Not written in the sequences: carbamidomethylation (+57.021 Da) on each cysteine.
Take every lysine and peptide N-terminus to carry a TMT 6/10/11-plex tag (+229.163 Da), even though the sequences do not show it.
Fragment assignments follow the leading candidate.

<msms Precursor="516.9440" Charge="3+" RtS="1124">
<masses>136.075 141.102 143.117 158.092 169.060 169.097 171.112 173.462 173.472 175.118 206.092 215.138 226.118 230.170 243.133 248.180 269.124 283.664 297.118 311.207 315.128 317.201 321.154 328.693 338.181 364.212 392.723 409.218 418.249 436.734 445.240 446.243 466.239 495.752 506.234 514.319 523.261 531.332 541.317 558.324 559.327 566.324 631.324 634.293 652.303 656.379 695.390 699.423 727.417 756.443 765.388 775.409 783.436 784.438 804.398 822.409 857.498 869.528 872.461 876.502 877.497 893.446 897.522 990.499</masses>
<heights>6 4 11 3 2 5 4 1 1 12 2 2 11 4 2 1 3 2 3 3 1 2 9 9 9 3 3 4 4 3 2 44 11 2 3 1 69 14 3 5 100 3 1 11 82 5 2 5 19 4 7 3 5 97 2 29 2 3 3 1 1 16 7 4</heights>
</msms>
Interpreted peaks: 175.118: y1 +R | 338.181: y2 +Y | 409.218: y3 +A | 466.239: y4 +G | 523.261: y5 +G | 652.303: y6 +E | 765.388: y7 +I | 822.409: y8 +G | 893.446: y9 +A | 990.499: y10 +P | 495.752: y10++ | 317.201: b1 +S | 446.243: b2 +E | 559.327: b3 +I | 656.379: b4 +P | 727.417: b5 +A | 784.438: b6 +G | 897.522: b7 +I | 158.092: y1-NH3 | 321.154: y2-NH3 | 506.234: y5-NH3 | 634.293: y6-H2O | 804.398: y8-H2O | 541.317: b3-H2O | 418.249: a2 | 531.332: a3 | 699.423: a5 | 756.443: a6 | 869.528: a7 | 141.102: int PA-CO | 143.117: int GI-CO | 169.097: int PA | 171.112: int GI | 215.138: int EI-CO | 226.118: int PAG | 243.133: int EI | 315.128: int EGGA | 136.075: immonium Y | 230.170: tag ion
Best match: SEIPAGIEGGAYR
Confidence in the match: secure
Alternatives: none close
Modified residues: only the fixed ones
Formula: C65[13C]4H110N17[15N]O22
Calculated mass: 1547.8147 Da
Precursor mass error: -2.9 ppm
Share of listed intensity explained: 90%
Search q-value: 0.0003
Protein: 60S ribosomal protein L13 (CTHT_0045000, G0S992)
Residues: 171-183
Taxon: Chaetomium thermophilum
Order not fixed by the main ion series: none

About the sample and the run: The sample was sourced from Thermochaetoides thermophila. Proteins were cut into peptides with trypsin. These are HCD spectra acquired on Q Exactive Plus.